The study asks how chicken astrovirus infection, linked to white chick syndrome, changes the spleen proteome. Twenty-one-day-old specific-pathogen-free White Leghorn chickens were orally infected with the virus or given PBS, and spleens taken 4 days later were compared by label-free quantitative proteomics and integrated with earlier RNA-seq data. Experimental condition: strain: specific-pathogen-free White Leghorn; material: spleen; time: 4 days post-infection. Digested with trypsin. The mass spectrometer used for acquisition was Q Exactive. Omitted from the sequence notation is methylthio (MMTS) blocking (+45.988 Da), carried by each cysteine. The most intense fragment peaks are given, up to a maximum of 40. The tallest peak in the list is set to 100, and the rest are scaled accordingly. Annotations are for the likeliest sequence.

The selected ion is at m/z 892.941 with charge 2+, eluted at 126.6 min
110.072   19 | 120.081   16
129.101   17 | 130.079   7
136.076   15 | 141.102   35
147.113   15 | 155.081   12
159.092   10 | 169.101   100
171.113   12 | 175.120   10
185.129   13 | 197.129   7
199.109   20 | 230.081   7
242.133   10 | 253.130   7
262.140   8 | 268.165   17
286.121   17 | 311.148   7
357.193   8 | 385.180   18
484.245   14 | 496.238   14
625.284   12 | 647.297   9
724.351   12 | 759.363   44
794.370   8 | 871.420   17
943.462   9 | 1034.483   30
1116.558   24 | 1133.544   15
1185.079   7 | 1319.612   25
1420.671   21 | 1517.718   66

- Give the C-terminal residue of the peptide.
  Lysine, i.e. K.

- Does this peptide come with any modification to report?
  No.

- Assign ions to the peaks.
  y1 +K	147.113
y2 +D	262.140
y4 +SF	496.238
y5 +E	625.284
y6 +V	724.351
y7 +F	871.420
y8 +Y	1034.483
y9 +V	1133.544
y11 +GE	1319.612
y12 +T	1420.671
y13 +P	1517.718
y13 2+	759.363
b3 +APV	268.165
y1-H2O	129.101
a2	141.102
int PT-CO	171.113
int PV	197.129
int PT	199.109
imm. F	120.081
imm. Y	136.076

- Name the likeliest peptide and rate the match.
  1. APVPTGEVYFVESFDK, near certain, 99%